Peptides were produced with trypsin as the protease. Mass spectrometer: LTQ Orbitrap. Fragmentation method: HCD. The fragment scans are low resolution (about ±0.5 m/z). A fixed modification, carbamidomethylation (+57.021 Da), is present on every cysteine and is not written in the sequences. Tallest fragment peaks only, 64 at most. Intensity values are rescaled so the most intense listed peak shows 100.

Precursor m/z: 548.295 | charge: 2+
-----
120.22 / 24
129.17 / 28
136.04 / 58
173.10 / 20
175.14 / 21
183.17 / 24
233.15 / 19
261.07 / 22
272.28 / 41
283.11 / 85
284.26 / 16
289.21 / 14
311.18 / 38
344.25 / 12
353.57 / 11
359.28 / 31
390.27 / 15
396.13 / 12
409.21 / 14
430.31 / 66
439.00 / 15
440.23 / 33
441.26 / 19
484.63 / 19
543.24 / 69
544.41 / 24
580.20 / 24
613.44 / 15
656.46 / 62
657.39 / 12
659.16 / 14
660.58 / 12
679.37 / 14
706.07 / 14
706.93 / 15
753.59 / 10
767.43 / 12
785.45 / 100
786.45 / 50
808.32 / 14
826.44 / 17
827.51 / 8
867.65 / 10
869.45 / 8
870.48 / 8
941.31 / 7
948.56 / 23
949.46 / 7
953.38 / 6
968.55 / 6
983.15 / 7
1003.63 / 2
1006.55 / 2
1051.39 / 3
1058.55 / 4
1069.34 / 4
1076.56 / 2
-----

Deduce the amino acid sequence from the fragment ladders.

The precursor's neutral mass is 1094.575 Da, given m/z 548.295 and charge 2+.

Take water plus a proton (19.018) as the start and read the y series from the C-terminus:
y1 175.14: +156.12 = R
y2 272.28: +97.14 = P
y3 359.28: +87.00 = S
y4 430.31: +71.03 = A
y5 543.24: +112.93 = L/I
y6 656.46: +113.22 = L/I
y7 785.45: +128.99 = E
y8 948.56: +163.11 = Y
Last y ion to MH+: 147.02 = F

Series: b; read from: N-terminus; start: a proton (1.007):
b2 311.18: +310.17 = a gap that may be F + Y, or M(+15.99) + Y (this step gives no order)
b3 440.23: +129.05 = E

FYELIASPR, calculated mass 1094.576 Da, is the peptide that was matched. The mass differences alone cannot distinguish L from I.

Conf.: 99%
Fragment matches:
y1+ +R	175.14
y2+ +P	272.28
y3+ +S	359.28
y4+ +A	430.31
y5+ +I	543.24
y6+ +L	656.46
y7+ +E	785.45
y8+ +Y	948.56
b2+ +FY	311.18
b3+ +E	440.23
y7-H2O+	767.43
a2+	283.11
imm Y	136.04
y5+ 13C	544.41
y6+ 13C	657.39
y7+ 13C	786.45
y8+ 13C	949.46